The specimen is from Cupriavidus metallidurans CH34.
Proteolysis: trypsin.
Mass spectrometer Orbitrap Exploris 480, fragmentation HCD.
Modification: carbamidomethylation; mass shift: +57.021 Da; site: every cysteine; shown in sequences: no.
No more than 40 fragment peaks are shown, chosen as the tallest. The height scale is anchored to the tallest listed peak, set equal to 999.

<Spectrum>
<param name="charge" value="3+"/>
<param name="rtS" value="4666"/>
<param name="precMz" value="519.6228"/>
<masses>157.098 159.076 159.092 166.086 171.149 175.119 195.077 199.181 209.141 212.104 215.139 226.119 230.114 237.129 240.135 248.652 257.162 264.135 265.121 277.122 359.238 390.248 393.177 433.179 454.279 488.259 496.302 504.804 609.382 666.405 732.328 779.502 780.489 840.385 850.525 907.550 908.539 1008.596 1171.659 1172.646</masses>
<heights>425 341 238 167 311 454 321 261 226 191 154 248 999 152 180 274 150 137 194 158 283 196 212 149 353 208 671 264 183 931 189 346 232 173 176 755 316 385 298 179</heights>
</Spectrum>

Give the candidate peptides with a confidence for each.
- GVTQYTGALGIHALR (high)

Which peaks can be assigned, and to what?
175.119 → y1
359.238 → y3
496.302 → y4
248.652 → y4^2+
609.382 → y5
666.405 → y6
390.248 → y7^2+
850.525 → y8
907.550 → y9
454.279 → y9^2+
1008.596 → y10
504.804 → y10^2+
1171.659 → y11
157.098 → b2
240.135 → b3-H2O
159.076 → internal TG
212.104 → internal TQ-H2O
230.114 → internal TQ
265.121 → internal YT
393.177 → internal TQY

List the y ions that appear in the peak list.
y1, y3, y4, y5, y6, y7, y8, y9, y10 and y11.